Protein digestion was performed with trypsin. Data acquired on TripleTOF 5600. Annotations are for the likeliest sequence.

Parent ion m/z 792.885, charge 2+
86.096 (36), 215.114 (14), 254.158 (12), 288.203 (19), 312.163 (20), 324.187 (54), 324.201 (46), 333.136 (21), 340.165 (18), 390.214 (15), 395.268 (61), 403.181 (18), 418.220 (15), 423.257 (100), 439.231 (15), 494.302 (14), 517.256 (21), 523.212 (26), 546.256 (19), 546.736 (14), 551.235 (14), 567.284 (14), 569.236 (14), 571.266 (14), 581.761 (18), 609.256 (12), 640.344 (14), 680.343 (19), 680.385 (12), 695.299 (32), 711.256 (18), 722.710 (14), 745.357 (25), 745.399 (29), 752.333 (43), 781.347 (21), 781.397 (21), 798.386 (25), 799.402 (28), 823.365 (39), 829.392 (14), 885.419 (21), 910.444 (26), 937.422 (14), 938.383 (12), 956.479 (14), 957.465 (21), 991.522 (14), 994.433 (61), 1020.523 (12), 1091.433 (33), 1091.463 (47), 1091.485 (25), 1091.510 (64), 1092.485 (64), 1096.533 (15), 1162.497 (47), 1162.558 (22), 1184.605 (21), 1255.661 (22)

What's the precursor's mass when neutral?
Using (m/z − 1.00728) × 2, the mass is 1583.755 Da.

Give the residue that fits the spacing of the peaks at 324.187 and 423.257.
Subtraction gives 99.070, which matches the residue mass of valine (V) (99.068).

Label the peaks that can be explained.
y4 at 523.21; y6 at 695.30; y7 at 752.33; y8 at 823.37; y9 at 937.42; y10 at 994.43; y11 at 1091.49; y12 at 1162.50; y12^2+ at 581.76; b3 at 324.19; b4 at 423.26; b5 at 494.30; b11 at 991.52; y8-H2O^2+ at 403.18; b8-NH3 at 745.40; a4 at 395.27; internal APGN at 340.17; imm(L/I) at 86.10

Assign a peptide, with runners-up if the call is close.
1) [-17.0265]-QVLVAPGNAGTAC[+57.0215]SEK, 0.99

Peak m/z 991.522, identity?
At m/z 991.522 the ion is b11, which denotes the first 11 residues (QVLVAPGNAGT), charge 1+.

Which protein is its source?
Trifunctional purine biosynthetic protein adenosine-3 (GART, P22102), residues 29 to 44.

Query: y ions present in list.
y4, y6, y7, y8, y9, y10, y11 and y12.

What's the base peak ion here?
mz=423.257; ion=b4; description=the first 4 residues (QVLV), charge 1+